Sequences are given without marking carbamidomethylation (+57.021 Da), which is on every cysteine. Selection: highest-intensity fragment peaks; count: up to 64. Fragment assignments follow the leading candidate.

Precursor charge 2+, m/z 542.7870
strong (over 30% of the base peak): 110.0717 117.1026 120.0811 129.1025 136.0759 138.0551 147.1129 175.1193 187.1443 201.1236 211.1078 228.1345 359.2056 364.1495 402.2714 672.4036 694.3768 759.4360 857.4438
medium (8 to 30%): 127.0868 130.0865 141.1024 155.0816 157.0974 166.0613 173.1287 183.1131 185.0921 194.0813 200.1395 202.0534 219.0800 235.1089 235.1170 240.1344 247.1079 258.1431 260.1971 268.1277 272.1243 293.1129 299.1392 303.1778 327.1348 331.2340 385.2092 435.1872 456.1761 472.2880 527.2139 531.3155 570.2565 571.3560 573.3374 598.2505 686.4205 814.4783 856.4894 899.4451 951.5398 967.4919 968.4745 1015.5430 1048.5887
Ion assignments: [(129.1025, "y1-H2O"), (130.0865, "y1-NH3"), (136.0759, "Y immonium"), (147.1129, "y1"), (200.1395, "a2"), (211.1078, "b2-NH3"), (228.1345, "b2"), (260.1971, "y2"), (272.1243, "internal-EAA"), (331.2340, "y3"), (364.1495, "internal-YEA"), (385.2092, "internal-EAAI"), (402.2714, "y4"), (435.1872, "internal-YEAA"), (456.1761, "internal-YYE"), (527.2139, "internal-YYEA"), (531.3155, "y5"), (694.3768, "y6"), (857.4438, "y7"), (967.4919, "y8-H2O"), (968.4745, "y8-NH3")]
ID: VQYYEAAIK
Confidence: secure
Modifications: none; Chemical formula: C51H77N11O15; Calculated mass: 1083.5601 Da; Precursor error: -0.6 ppm; From protein: Tyrosine--tRNA ligase (LOC126913064, A0A2H1V1Y3); Location: 91-99; Neutral mass: 1083.559 Da; Order taken from the database: V1-Q2

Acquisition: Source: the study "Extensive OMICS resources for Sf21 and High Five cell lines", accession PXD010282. Species listed for the study: Spodoptera frugiperda and Trichoplusia ni. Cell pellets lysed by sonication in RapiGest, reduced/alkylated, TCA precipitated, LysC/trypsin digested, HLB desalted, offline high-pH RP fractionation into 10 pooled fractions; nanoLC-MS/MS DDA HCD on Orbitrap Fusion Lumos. Sample conditions: strain: Sf21; material: cells; extract: tryptic peptides, high pH reversed-phase prefractionated; method: MaxQuant Andromeda peak list, HCD FTMS. The protein sample was treated with trypsin for digestion. Fragment m/z values are singly charged equivalents where a charge could be assigned, and as recorded otherwise.